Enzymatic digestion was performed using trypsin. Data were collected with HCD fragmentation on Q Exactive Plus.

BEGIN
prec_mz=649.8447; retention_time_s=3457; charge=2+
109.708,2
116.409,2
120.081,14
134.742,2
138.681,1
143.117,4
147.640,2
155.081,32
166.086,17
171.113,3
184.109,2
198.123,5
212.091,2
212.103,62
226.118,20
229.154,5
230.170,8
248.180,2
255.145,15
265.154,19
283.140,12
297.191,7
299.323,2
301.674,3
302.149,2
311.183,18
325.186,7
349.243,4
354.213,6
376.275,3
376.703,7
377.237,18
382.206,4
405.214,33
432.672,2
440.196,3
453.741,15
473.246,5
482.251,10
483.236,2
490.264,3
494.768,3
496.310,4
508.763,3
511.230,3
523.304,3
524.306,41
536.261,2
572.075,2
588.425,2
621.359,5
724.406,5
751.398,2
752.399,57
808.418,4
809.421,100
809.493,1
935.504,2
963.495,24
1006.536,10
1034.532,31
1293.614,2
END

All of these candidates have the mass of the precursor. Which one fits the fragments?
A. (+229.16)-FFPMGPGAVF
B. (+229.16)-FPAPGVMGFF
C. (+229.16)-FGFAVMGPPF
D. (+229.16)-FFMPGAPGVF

A, peptide (+229.16)-FFPMGPGAVF. Matched b and y ion counts: 10 for A, 2 for B, 2 for C and 8 for D.

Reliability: very high
Fragment ions: 120.081 = imm(F), 143.117 = internal AV-CO, 155.081 = internal GP, 166.086 = y1, 171.113 = internal AV, 212.103 = internal GPG, 226.118 = internal PGA, 230.170 = cleaved tag, 265.154 = y2, 283.140 = internal GPGA, 325.186 = internal PGAV, 349.243 = a1, 377.237 = b1, 440.196 = internal PMGPG, 490.264 = y5, 496.310 = a2, 511.230 = internal PMGPGA, 524.306 = b2, 621.359 = b3, 724.406 = a4, 752.399 = b4, 809.421 = b5, 935.504 = a7, 963.495 = b7, 1006.536 = a8, 1034.532 = b8